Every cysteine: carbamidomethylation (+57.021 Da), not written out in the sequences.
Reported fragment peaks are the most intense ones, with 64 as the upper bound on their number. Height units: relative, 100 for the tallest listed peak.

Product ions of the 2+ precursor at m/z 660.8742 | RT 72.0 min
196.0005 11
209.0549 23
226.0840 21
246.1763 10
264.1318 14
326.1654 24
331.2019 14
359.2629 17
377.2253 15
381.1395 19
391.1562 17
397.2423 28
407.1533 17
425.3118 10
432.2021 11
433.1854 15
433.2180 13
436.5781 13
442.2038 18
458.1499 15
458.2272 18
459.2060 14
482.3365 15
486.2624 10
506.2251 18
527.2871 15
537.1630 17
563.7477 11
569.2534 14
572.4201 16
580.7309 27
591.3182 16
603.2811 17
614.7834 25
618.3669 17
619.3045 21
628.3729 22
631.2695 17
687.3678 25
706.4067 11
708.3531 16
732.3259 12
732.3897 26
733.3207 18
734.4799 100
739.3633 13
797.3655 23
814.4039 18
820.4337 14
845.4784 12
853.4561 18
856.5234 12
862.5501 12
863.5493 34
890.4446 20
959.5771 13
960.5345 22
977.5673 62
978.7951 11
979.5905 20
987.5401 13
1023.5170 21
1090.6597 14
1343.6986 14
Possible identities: {"ETIDQYVLLVK": "high, 99%"}
Mods: none | Calculated monoisotopic mass: 1319.7337 Da | Precursor mass error: +0.1 ppm
Interpreted peaks:
734.48 y6
977.57 y8
326.17 b3-H2O
960.53 y8-NH3
458.23 internal-TIDQ
506.23 internal-DQYV
359.26 y3
407.15 internal-DQY
569.25 b5-H2O
459.21 b4
1090.66 y9
732.33 b6-H2O
862.55 y7
425.31 internal-VLLV
246.18 y2

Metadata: Digested with trypsin. The experiment used timsTOF Pro as its mass spectrometer.